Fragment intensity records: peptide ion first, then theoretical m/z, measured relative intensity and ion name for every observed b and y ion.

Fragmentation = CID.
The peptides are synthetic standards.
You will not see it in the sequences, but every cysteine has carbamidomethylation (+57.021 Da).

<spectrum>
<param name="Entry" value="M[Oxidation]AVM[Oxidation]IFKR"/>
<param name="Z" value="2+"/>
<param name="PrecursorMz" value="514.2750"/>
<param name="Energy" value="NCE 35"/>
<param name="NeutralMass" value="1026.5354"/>
<msms>
<Peak mz="175.12" intensity="5800" label="y1"/>
<Peak mz="219.08" intensity="2099" label="b2"/>
<Peak mz="282.19" intensity="200" label="y4^2+"/>
<Peak mz="303.21" intensity="1200" label="y2"/>
<Peak mz="318.15" intensity="2900" label="b3"/>
<Peak mz="355.70" intensity="400" label="y5^2+"/>
<Peak mz="405.24" intensity="2400" label="y6^2+"/>
<Peak mz="427.22" intensity="300" label="b7^2+"/>
<Peak mz="440.76" intensity="1500" label="y7^2+"/>
<Peak mz="450.28" intensity="9999" label="y3"/>
<Peak mz="465.18" intensity="1400" label="b4"/>
<Peak mz="563.37" intensity="2199" label="y4"/>
<Peak mz="578.27" intensity="1100" label="b5"/>
<Peak mz="710.40" intensity="5200" label="y5"/>
<Peak mz="725.34" intensity="1100" label="b6"/>
<Peak mz="809.47" intensity="3100" label="y6"/>
<Peak mz="853.43" intensity="600" label="b7"/>
<Peak mz="880.51" intensity="1100" label="y7"/>
</msms>
</spectrum>

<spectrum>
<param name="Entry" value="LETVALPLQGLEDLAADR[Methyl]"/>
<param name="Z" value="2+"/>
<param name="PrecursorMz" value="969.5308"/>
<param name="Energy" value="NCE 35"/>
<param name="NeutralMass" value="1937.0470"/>
<msms>
<Peak mz="375.20" intensity="200" label="y3"/>
<Peak mz="446.24" intensity="200" label="y4"/>
<Peak mz="514.29" intensity="400" label="b5"/>
<Peak mz="559.32" intensity="200" label="y5"/>
<Peak mz="627.37" intensity="900" label="b6"/>
<Peak mz="656.35" intensity="300" label="y12^2+"/>
<Peak mz="674.35" intensity="200" label="y6"/>
<Peak mz="712.89" intensity="400" label="y13^2+"/>
<Peak mz="797.94" intensity="200" label="y15^2+"/>
<Peak mz="803.39" intensity="300" label="y7"/>
<Peak mz="837.51" intensity="100" label="b8"/>
<Peak mz="848.47" intensity="500" label="y16^2+"/>
<Peak mz="916.47" intensity="200" label="y8"/>
<Peak mz="1101.55" intensity="300" label="y10"/>
<Peak mz="1214.64" intensity="200" label="y11"/>
<Peak mz="1264.71" intensity="100" label="b12"/>
<Peak mz="1311.69" intensity="9999" label="y12"/>
<Peak mz="1424.77" intensity="1100" label="y13"/>
<Peak mz="1495.81" intensity="700" label="y14"/>
</msms>
</spectrum>

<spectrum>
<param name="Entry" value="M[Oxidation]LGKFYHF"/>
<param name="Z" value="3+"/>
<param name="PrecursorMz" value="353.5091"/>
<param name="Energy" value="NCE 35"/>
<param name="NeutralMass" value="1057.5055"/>
<msms>
<Peak mz="166.09" intensity="1538" label="y1"/>
<Peak mz="261.13" intensity="769" label="b2"/>
<Peak mz="307.14" intensity="1538" label="y4^2+"/>
<Peak mz="399.70" intensity="9999" label="y6^2+"/>
<Peak mz="447.22" intensity="3076" label="b7^2+"/>
<Peak mz="456.24" intensity="4614" label="y7^2+"/>
</msms>
</spectrum>

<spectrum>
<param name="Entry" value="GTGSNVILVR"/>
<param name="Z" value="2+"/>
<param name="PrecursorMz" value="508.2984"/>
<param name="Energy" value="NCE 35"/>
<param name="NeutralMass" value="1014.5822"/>
<msms>
<Peak mz="159.08" intensity="263" label="b2"/>
<Peak mz="175.12" intensity="1316" label="y1"/>
<Peak mz="274.19" intensity="2632" label="y2"/>
<Peak mz="303.13" intensity="526" label="b4"/>
<Peak mz="387.27" intensity="4472" label="y3"/>
<Peak mz="417.17" intensity="526" label="b5"/>
<Peak mz="429.26" intensity="1053" label="y8^2+"/>
<Peak mz="500.36" intensity="9999" label="y4"/>
<Peak mz="516.24" intensity="789" label="b6"/>
<Peak mz="599.42" intensity="2368" label="y5"/>
<Peak mz="629.33" intensity="1053" label="b7"/>
<Peak mz="713.47" intensity="1842" label="y6"/>
<Peak mz="742.41" intensity="1053" label="b8"/>
<Peak mz="800.50" intensity="526" label="y7"/>
<Peak mz="841.48" intensity="1316" label="b9"/>
<Peak mz="857.52" intensity="3156" label="y8"/>
</msms>
</spectrum>

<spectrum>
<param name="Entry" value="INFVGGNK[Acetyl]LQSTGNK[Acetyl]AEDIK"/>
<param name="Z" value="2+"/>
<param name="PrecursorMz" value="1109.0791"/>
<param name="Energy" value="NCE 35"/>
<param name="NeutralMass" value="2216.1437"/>
<msms>
<Peak mz="375.20" intensity="3401" label="b3"/>
<Peak mz="474.27" intensity="1899" label="b4"/>
<Peak mz="504.27" intensity="3300" label="y4"/>
<Peak mz="531.29" intensity="1400" label="b5"/>
<Peak mz="557.31" intensity="300" label="b10^2+"/>
<Peak mz="575.30" intensity="4699" label="y5"/>
<Peak mz="588.31" intensity="600" label="b6"/>
<Peak mz="600.82" intensity="600" label="b11^2+"/>
<Peak mz="616.81" intensity="300" label="y11^2+"/>
<Peak mz="651.35" intensity="300" label="b12^2+"/>
<Peak mz="702.36" intensity="1000" label="b7"/>
<Peak mz="736.88" intensity="300" label="b14^2+"/>
<Peak mz="745.41" intensity="3300" label="y6"/>
<Peak mz="758.40" intensity="1600" label="y13^2+"/>
<Peak mz="815.43" intensity="500" label="y14^2+"/>
<Peak mz="843.94" intensity="800" label="y15^2+"/>
<Peak mz="857.45" intensity="800" label="b16^2+"/>
<Peak mz="859.45" intensity="2500" label="y7"/>
<Peak mz="872.46" intensity="9599" label="b8"/>
<Peak mz="916.47" intensity="9999" label="y8"/>
<Peak mz="921.98" intensity="2600" label="y17^2+"/>
<Peak mz="979.48" intensity="700" label="b18^2+"/>
<Peak mz="985.55" intensity="3300" label="b9"/>
<Peak mz="1017.52" intensity="7001" label="y9"/>
<Peak mz="1052.54" intensity="3899" label="y19^2+"/>
<Peak mz="1113.61" intensity="600" label="b10"/>
<Peak mz="1200.64" intensity="2300" label="b11"/>
<Peak mz="1232.61" intensity="7597" label="y11"/>
<Peak mz="1301.68" intensity="1200" label="b12"/>
<Peak mz="1345.70" intensity="4299" label="y12"/>
<Peak mz="1358.71" intensity="700" label="b13"/>
<Peak mz="1472.75" intensity="700" label="b14"/>
<Peak mz="1515.80" intensity="1500" label="y13"/>
<Peak mz="1629.84" intensity="400" label="y14"/>
<Peak mz="1642.85" intensity="1700" label="b15"/>
<Peak mz="1686.87" intensity="1400" label="y15"/>
<Peak mz="1713.89" intensity="800" label="b16"/>
<Peak mz="1743.89" intensity="4099" label="y16"/>
<Peak mz="1842.96" intensity="300" label="y17"/>
<Peak mz="1957.96" intensity="900" label="b18"/>
</msms>
</spectrum>